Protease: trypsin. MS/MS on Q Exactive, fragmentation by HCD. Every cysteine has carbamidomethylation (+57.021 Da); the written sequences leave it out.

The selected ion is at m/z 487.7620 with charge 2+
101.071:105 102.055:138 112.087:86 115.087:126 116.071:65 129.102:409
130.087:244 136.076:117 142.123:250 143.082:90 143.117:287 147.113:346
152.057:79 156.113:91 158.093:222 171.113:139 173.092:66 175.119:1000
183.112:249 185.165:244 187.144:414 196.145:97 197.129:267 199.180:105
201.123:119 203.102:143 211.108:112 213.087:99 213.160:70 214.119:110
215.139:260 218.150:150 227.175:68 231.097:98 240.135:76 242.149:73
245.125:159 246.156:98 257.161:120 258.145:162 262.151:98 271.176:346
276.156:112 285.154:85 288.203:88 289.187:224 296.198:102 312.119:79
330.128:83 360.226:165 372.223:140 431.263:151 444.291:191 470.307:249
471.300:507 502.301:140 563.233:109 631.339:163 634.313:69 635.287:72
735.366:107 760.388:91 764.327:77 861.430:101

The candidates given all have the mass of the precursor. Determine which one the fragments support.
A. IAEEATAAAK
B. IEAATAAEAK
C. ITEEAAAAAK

Candidate C. The matched b and y ions number 5 for A, 3 for B and 10 for C.

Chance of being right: 0.99
Identified fragments:
* 102.055 = E immonium
* 129.102 = y1-H2O
* 130.087 = y1-NH3
* 147.113 = y1
* 187.144 = a2
* 197.129 = b2-H2O
* 201.123 = y2-NH3
* 214.119 = internal AAA
* 215.139 = b2
* 218.150 = y2
* 271.176 = y3-H2O
* 285.154 = internal AAAA
* 289.187 = y3
* 312.119 = internal EEA-H2O
* 330.128 = internal EEA
* 360.226 = y4
* 431.263 = y5
* 502.301 = y6
* 631.339 = y7
* 760.388 = y8
* 861.430 = y9